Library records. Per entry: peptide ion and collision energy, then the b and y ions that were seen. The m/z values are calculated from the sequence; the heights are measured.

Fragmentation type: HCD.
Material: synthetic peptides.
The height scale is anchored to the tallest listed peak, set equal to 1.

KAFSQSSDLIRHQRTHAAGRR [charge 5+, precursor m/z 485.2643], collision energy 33
(130.085, 0.010) <y3+++>; (175.119, 0.810) <y1+>; (200.139, 0.121) <b2+>; (230.143, 0.032) <y4++>; (265.662, 0.032) <y5++>; (347.208, 0.068) <b3+>
(384.715, 0.015) <y7++>; (397.219, 0.047) <y10+++>; (434.240, 0.073) <b4+>; (486.947, 0.024) <y12+++>; (524.642, 0.203) <y13+++>; (526.795, 0.027) <y9++>
(530.316, 0.035) <y5+>; (539.282, 0.029) <b10++>; (552.297, 0.050) <b14+++>; (562.298, 0.068) <b5+>; (562.984, 0.123) <y14+++>; (585.980, 0.057) <b15+++>
(591.995, 0.275) <y15+++>; (595.324, 0.062) <y10++>; (621.005, 0.845) <y16+++>; (663.691, 0.390) <y17+++>; (673.375, 0.098) <y11++>; (692.702, 1.000) <y18+++>
(741.725, 0.073) <y19+++>

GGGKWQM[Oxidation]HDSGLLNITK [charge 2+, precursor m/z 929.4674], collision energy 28
(147.113, 0.083) <y1+>; (248.160, 0.780) <y2+>; (300.167, 0.307) <b4+>; (361.245, 0.388) <y3+>; (475.287, 0.567) <y4+>; (486.246, 0.483) <b5+>
(588.372, 0.359) <y5+>; (614.305, 0.328) <b6+>; (635.785, 0.104) <b12++>; (692.327, 0.172) <b13++>; (749.349, 1.000) <b14++>; (761.340, 0.154) <b7+>
(779.888, 0.348) <y13++>; (805.891, 0.923) <b15++>; (845.509, 0.610) <y8+>; (856.415, 0.470) <b16++>; (872.446, 0.164) <y15++>; (960.536, 0.395) <y9+>
(1013.426, 0.487) <b9+>; (1097.595, 0.499) <y10+>; (1244.630, 0.315) <y11+>; (1270.563, 0.125) <b12+>; (1383.647, 0.111) <b13+>; (1558.768, 0.111) <y13+>

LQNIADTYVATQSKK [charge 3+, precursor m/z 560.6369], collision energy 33
(147.113, 0.434) <y1+>; (242.150, 0.583) <b2+>; (356.193, 0.206) <b3+>; (362.240, 0.061) <y3+>; (381.229, 0.050) <y7++>; (490.298, 0.059) <y4+>
(591.346, 0.335) <y5+>; (606.317, 0.323) <y11++>; (662.383, 1.000) <y6+>; (662.859, 0.071) <y12++>; (719.880, 0.181) <y13++>; (756.389, 0.054) <b7+>
(761.452, 0.501) <y7+>; (924.515, 0.292) <y8+>; (1025.563, 0.186) <y9+>; (1140.589, 0.246) <y10+>; (1211.627, 0.479) <y11+>

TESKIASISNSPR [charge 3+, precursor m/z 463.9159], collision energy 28
(175.119, 0.197) <y1+>; (231.098, 0.204) <b2+>; (272.172, 0.111) <y2+>; (337.185, 0.050) <y6++>; (359.204, 0.250) <y3+>; (446.225, 0.201) <b4+>
(473.247, 0.393) <y4+>; (516.272, 0.069) <b10++>; (560.279, 1.000) <y5+>; (580.325, 0.322) <y11++>; (673.363, 0.106) <y6+>; (717.378, 0.267) <b7+>
(760.395, 0.066) <y7+>; (830.462, 0.066) <b8+>; (831.432, 0.126) <y8+>

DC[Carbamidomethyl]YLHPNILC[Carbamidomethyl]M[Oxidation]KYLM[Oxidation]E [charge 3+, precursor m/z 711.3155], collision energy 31
(148.060, 0.519) <y1+>; (276.065, 1.000) <b2+>; (295.096, 0.607) <y2+>; (408.180, 0.150) <y3+>; (439.128, 0.445) <b3+>; (450.687, 0.225) <b7++>
(503.706, 0.074) <y7++>; (507.229, 0.165) <b8++>; (552.212, 0.108) <b4+>; (563.771, 0.031) <b9++>; (689.271, 0.624) <b5+>; (699.338, 0.237) <y5+>
(722.338, 0.074) <y11++>; (786.324, 0.029) <b6+>; (790.867, 0.083) <y12++>; (846.374, 0.153) <y6+>; (862.883, 0.082) <b13++>; (900.367, 0.535) <b7+>
(919.425, 0.027) <b14++>; (928.941, 0.146) <y14++>; (1006.404, 0.326) <y7+>; (1013.451, 0.741) <b8+>; (1119.488, 0.083) <y8+>; (1126.535, 0.189) <b9+>
(1286.566, 0.062) <b10+>; (1433.601, 0.030) <b11+>; (1443.668, 0.071) <y11+>

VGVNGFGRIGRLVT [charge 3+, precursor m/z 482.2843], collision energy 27
(120.066, 0.009) <y1+>; (157.097, 0.070) <b2+>; (256.166, 0.025) <b3+>; (370.208, 0.006) <b4+>; (436.277, 0.015) <y8++>; (509.811, 0.021) <y9++>
(538.322, 0.135) <y10++>; (595.344, 0.445) <y11++>; (613.859, 0.014) <b12++>; (644.878, 0.245) <y12++>; (658.425, 0.003) <y6+>; (663.394, 0.002) <b13++>
(673.389, 1.000) <y13++>

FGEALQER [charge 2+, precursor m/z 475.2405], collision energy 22
(175.119, 0.099) <y1+>; (205.097, 0.779) <b2+>; (273.156, 0.019) <y4++>; (304.162, 0.246) <y2+>; (308.674, 0.009) <y5++>; (334.140, 0.585) <b3+>
(373.196, 0.133) <y6++>; (401.706, 0.059) <y7++>; (405.177, 0.367) <b4+>; (432.220, 0.688) <y3+>; (518.261, 0.147) <b5+>; (545.304, 0.778) <y4+>
(616.341, 1.000) <y5+>; (646.320, 0.047) <b6+>; (745.384, 0.640) <y6+>; (775.362, 0.022) <b7+>; (802.405, 0.905) <y7+>

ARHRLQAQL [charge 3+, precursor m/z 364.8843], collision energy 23
(132.102, 0.120) <y1+>; (228.146, 0.005) <b2+>; (260.160, 0.003) <y2+>; (261.156, 0.018) <b4++>; (317.698, 0.018) <b5++>; (365.204, 0.006) <b3+>
(381.728, 0.244) <b6++>; (417.246, 0.598) <b7++>; (481.276, 1.000) <b8++>; (521.306, 0.002) <b4+>; (833.485, 0.003) <b7+>

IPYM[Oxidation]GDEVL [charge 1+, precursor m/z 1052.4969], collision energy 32
(211.144, 0.656) <b2+>; (374.207, 0.533) <b3+>; (521.243, 0.665) <b4+>; (578.264, 0.192) <b5+>; (679.297, 0.136) <y6+>; (693.291, 0.641) <b6+>
(822.334, 1.000) <b7+>; (842.360, 0.122) <y7+>; (921.402, 0.698) <b8+>; (939.413, 0.905) <y8+>

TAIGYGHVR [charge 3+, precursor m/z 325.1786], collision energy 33
(173.092, 0.194) <b2+>; (175.119, 0.384) <y1+>; (206.127, 0.141) <y3++>; (234.638, 0.164) <y4++>; (274.187, 0.210) <y2+>; (316.169, 0.128) <y5++>
(344.680, 0.103) <y6++>; (401.222, 0.010) <y7++>; (411.246, 0.159) <y3+>; (468.268, 0.800) <y4+>; (631.331, 0.192) <y5+>; (688.353, 1.000) <y6+>
(801.437, 0.012) <y7+>